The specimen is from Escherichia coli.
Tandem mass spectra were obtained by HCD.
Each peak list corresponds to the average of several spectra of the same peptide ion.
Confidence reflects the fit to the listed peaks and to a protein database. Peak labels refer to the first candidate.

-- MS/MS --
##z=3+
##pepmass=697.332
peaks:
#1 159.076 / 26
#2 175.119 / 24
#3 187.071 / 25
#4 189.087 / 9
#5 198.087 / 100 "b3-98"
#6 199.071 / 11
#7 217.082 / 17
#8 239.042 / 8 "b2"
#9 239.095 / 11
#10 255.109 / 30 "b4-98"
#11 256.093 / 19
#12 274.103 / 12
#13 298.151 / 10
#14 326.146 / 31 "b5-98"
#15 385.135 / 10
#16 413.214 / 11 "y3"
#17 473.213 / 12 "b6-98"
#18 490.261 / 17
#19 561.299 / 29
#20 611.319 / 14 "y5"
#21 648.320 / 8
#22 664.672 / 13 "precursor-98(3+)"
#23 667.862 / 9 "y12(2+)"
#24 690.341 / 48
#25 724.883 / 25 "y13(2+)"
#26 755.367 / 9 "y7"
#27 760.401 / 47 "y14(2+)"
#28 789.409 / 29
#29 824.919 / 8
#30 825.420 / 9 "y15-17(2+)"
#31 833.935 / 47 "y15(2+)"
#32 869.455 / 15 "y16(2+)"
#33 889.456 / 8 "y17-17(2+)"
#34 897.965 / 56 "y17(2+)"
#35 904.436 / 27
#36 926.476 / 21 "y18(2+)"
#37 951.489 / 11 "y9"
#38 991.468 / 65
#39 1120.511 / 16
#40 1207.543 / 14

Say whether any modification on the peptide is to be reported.
Yes, report phosphorylation on S1.

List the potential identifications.
  S(ph)AGGAFANINRPVSGPTHEK	0.99

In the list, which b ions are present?
b2.

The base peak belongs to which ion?
m/z: 198.087 | Ion: b3-98 | Description: the first 3 residues (SAG), charge 1+ after loss of phosphoric acid